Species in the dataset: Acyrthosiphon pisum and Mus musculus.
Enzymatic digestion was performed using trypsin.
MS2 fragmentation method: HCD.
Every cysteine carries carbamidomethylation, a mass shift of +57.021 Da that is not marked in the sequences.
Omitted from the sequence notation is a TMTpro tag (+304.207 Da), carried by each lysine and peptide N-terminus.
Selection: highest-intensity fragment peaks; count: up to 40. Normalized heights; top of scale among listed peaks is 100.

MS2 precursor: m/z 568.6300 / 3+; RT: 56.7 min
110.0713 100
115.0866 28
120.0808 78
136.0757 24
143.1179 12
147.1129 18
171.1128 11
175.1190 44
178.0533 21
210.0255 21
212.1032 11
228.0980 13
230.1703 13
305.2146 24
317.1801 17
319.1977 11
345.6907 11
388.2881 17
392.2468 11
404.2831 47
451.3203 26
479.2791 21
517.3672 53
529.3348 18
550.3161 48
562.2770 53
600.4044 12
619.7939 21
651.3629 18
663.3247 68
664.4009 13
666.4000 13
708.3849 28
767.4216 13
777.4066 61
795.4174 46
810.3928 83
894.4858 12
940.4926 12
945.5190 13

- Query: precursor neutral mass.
  1702.868 Da, from (m/z − 1.00728) × 3.

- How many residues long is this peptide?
  Residues: 14.

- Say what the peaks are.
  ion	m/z
immonium F	120.0808
internal AV-CO	143.1179
internal AV	171.1128
y1	175.1190
intact tag	305.2146
b1	392.2468
b2	479.2791
b3	550.3161
y5	562.2770
b4	651.3629
y6	663.3247
b5	708.3849
a6	767.4216
b6-H2O	777.4066
b6	795.4174
y7	810.3928
b7	894.4858

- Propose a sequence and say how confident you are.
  {"SSATGSVFTGCAVR": "almost certain"}

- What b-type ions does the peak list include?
  b1, b2, b3, b4, b5, b6 and b7.

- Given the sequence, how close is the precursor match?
  The theoretical m/z is 568.6284, which gives an error of +2.8 ppm.

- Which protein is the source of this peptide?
  Trans-L-3-hydroxyproline dehydratase (L3hypdh, Q9CXA2, Mus musculus), residues 300 to 313.